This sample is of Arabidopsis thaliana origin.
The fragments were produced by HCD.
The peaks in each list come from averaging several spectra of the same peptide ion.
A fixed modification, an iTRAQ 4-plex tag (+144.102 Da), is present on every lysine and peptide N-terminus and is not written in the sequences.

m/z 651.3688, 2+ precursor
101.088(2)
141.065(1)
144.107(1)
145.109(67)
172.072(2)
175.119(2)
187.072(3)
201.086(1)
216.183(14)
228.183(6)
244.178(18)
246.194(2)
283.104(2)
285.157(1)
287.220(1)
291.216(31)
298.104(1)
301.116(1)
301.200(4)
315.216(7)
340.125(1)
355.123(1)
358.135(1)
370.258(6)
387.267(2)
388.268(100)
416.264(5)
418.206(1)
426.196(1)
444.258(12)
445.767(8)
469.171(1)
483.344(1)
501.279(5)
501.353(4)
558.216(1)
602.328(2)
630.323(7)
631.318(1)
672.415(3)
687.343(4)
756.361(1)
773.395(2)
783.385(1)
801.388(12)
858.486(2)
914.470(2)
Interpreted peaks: [(291.216, "y1+"), (388.268, "y2+"), (501.353, "y3+"), (672.415, "y5+"), (858.486, "y7+"), (244.178, "b1+"), (315.216, "b2+"), (444.258, "b3+"), (501.279, "b4+"), (630.323, "b5+"), (687.343, "b6+"), (801.388, "b7+"), (914.470, "b8+"), (370.258, "y2-H2O+"), (483.344, "y3-H2O+"), (216.183, "a1+"), (287.220, "a2+"), (416.264, "a3+"), (602.328, "a5+"), (773.395, "a7+"), (172.072, "int. GN"), (187.072, "int. EG"), (201.086, "int. AE"), (283.104, "int. EGN-H2O"), (285.157, "int. GNL"), (301.116, "int. EGN"), (358.135, "int. GEGN"), (145.109, "whole tag"), (631.318, "b5+ 13C")]
ID: VAEGEGNLPK (firm, 99%)
Mods: only the fixed ones; Formula: C51[13C]6H96N14[15N]2O18; Calculated mass: 1300.7231 Da; Cleavages seen: 9 of 9; Order taken from the database: none